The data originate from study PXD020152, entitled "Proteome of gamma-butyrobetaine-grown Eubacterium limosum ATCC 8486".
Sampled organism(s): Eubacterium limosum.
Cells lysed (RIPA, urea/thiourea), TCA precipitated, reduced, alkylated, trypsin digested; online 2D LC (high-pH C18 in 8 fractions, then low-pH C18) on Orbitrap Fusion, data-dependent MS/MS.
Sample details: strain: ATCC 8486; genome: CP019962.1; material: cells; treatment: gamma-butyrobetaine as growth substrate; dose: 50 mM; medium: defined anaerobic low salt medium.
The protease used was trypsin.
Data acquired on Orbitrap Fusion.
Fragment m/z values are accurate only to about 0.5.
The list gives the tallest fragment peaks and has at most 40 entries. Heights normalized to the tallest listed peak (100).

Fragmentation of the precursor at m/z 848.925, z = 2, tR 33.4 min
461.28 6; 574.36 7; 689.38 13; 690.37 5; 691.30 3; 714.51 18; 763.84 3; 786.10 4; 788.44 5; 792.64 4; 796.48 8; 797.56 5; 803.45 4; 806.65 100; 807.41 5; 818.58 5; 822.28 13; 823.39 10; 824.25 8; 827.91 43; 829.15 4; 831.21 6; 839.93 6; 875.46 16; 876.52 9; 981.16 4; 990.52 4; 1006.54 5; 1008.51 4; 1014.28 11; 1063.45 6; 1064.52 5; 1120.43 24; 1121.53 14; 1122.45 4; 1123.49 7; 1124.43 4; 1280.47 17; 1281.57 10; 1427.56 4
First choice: IGVFC(+57.02)GGMSVDLSQVK (99%)
Explained intensity: 48% | Neutral mass: 1695.835 Da | Order not fixed by the main ion series: I1-G2, S13-K16
What each peak is:
- 461.28: y4
- 574.36: y5
- 689.38: y6
- 788.44: y7
- 875.46: y8
- 1006.54: y9
- 1063.45: y10
- 1120.43: y11
- 1280.47: y12
- 1427.56: y13
- 714.51: y13++
- 763.84: y14++
- 691.30: b7
- 822.28: b8
- 1008.51: b10
- 1123.49: b11
- 990.52: b10-H2O
- 839.93: prec-H2O++
- 690.37: y6 isotope
- 876.52: y8 isotope
- 1064.52: y10 isotope
- 1121.53: y11 isotope
- 1124.43: b11 isotope
- 1281.57: y12 isotope